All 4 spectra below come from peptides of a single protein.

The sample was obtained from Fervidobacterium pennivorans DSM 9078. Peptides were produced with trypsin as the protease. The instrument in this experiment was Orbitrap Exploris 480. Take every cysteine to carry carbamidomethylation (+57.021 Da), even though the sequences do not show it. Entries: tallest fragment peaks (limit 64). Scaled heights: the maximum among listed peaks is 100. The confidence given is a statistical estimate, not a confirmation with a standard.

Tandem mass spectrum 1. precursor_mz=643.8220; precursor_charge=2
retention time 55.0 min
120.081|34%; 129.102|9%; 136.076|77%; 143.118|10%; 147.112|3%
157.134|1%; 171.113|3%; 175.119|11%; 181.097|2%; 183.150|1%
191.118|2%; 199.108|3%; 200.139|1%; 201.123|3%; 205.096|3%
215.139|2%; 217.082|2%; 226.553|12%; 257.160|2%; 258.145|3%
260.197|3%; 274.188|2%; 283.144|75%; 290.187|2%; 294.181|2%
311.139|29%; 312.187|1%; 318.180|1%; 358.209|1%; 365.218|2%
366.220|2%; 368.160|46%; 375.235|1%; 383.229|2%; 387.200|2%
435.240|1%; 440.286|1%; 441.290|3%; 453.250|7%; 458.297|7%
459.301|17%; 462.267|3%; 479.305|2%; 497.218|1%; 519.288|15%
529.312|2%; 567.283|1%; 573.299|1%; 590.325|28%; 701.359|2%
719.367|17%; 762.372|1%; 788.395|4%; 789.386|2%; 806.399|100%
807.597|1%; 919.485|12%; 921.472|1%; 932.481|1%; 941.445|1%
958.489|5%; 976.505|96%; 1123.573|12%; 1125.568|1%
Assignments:
m/z 175.119: y1+
m/z 274.188: y2+
m/z 375.235: y3+
m/z 462.267: y4+
m/z 519.288: y5+
m/z 590.325: y6+
m/z 719.367: y7+
m/z 806.399: y8+
m/z 919.485: y9+
m/z 976.505: y10+
m/z 1123.573: y11+
m/z 311.139: b2+
m/z 368.160: b3+
m/z 257.160: y2-NH3+
m/z 358.209: y3-NH3+
m/z 573.299: y6-NH3+
m/z 701.359: y7-H2O+
m/z 788.395: y8-H2O+
m/z 958.489: y10-H2O+
m/z 283.144: a2+
m/z 143.118: int. GI-CO
m/z 171.113: int. GI
m/z 201.123: int. IS
m/z 205.096: int. FG
m/z 217.082: int. SQ(deam)
m/z 258.145: int. GIS
m/z 318.180: int. FGI
m/z 120.081: F immonium
m/z 136.076: Y immonium
Interpretation: YFGISQ(deam)AGSTVR (0.99)

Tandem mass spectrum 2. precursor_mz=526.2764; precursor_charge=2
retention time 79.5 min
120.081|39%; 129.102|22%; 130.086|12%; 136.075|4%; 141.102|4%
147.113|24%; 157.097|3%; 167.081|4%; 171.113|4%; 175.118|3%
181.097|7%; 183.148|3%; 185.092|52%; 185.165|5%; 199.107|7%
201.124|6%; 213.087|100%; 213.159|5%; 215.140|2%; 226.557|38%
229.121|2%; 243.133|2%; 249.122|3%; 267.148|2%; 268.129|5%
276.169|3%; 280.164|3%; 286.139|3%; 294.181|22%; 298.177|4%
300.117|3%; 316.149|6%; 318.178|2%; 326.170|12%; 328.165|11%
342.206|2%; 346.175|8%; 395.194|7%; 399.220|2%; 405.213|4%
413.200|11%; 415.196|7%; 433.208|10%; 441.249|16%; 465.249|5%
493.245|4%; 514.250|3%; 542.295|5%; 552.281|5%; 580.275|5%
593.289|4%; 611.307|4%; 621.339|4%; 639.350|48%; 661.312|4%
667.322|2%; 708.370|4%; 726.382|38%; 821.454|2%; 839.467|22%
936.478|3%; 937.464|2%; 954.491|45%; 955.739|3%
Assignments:
m/z 147.113: y1+
m/z 294.181: y2+
m/z 441.249: y3+
m/z 542.295: y4+
m/z 639.350: y5+
m/z 726.382: y6+
m/z 839.467: y7+
m/z 954.491: y8+
m/z 213.087: b2+
m/z 326.170: b3+
m/z 413.200: b4+
m/z 611.307: b6+
m/z 129.102: y1-H2O+
m/z 130.086: y1-NH3+
m/z 276.169: y2-H2O+
m/z 621.339: y5-H2O+
m/z 708.370: y6-H2O+
m/z 821.454: y7-H2O+
m/z 936.478: y8-H2O+
m/z 937.464: y8-NH3+
m/z 395.194: b4-H2O+
m/z 593.289: b6-H2O+
m/z 185.092: a2+
m/z 298.177: a3+
m/z 171.113: int. PT-CO
m/z 181.097: int. PT-H2O
m/z 199.107: int. PT
m/z 201.124: int. IS
m/z 249.122: int. TF
m/z 268.129: int. SPT-H2O
m/z 286.139: int. SPT
m/z 316.149: int. DIS
m/z 328.165: int. PTF-H2O
m/z 346.175: int. PTF
m/z 433.208: int. SPTF
m/z 493.245: int. PTFF
m/z 120.081: F immonium
Interpretation: PDISPTFFK (0.99)

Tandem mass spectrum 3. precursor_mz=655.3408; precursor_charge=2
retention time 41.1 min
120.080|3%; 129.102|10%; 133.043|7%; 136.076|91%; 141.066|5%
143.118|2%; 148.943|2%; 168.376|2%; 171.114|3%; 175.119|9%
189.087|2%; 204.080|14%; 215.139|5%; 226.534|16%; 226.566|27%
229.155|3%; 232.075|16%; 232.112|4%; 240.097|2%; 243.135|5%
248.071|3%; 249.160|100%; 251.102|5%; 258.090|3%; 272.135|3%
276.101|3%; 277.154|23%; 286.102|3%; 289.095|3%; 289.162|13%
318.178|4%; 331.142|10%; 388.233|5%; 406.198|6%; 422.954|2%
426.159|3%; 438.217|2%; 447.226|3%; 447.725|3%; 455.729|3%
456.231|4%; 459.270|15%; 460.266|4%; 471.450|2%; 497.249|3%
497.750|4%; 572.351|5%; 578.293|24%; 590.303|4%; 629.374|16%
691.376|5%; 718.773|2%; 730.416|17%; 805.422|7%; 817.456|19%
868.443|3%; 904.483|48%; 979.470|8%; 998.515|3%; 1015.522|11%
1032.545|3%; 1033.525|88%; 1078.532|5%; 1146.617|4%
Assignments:
m/z 175.119: y1+
m/z 289.162: y3+
m/z 388.233: y4+
m/z 459.270: y5+
m/z 572.351: y6+
m/z 629.374: y7+
m/z 730.416: y8+
m/z 817.456: y9+
m/z 904.483: y10+
m/z 1033.525: y11+
m/z 1146.617: y12+
m/z 277.154: b2+
m/z 406.198: b3+
m/z 1078.532: b11+
m/z 272.135: y3-NH3+
m/z 1015.522: y11-H2O+
m/z 249.160: a2+
m/z 143.118: int. GI-CO
m/z 171.114: int. GI
m/z 189.087: int. ST
m/z 215.139: int. IE-CO
m/z 243.135: int. IE
m/z 136.076: Y immonium
Interpretation: YIESSTGIAVGGR (0.99)

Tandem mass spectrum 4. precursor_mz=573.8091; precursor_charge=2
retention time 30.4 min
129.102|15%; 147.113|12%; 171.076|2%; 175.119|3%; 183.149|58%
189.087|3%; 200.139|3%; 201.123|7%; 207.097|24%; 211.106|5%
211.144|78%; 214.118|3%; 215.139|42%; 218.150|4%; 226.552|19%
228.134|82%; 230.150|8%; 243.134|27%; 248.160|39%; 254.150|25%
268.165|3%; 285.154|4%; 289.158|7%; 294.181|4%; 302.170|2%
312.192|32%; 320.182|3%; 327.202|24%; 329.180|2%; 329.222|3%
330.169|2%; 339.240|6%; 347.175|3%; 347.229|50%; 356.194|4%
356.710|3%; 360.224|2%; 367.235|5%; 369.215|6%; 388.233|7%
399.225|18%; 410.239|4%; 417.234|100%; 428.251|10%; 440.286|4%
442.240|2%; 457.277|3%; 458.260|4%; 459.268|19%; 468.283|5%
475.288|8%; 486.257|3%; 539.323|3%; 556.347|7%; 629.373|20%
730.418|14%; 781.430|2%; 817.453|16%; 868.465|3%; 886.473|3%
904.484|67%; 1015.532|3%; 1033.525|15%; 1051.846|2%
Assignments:
m/z 175.119: y1+
m/z 388.233: y4+
m/z 459.268: y5+
m/z 629.373: y7+
m/z 730.418: y8+
m/z 817.453: y9+
m/z 904.484: y10+
m/z 1033.525: y11+
m/z 243.134: b2+
m/z 330.169: b3+
m/z 442.240: y5-NH3+
m/z 356.710: y8-H2O++
m/z 886.473: y10-H2O+
m/z 215.139: a2+
m/z 302.170: a3+
m/z 214.118: int. VGG
m/z 228.134: int. AVG
m/z 285.154: int. AVGG
Interpretation: IESSTGIAVGGR (0.99)

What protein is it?
Permease (Ferpe_0594, H9UB31).

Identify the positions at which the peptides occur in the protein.
YFGISQAGSTVR (7-18), PDISPTFFK (242-250), YIESSTGIAVGGR (326-338), IESSTGIAVGGR (327-338).

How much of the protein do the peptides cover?
34/454 residues (7%).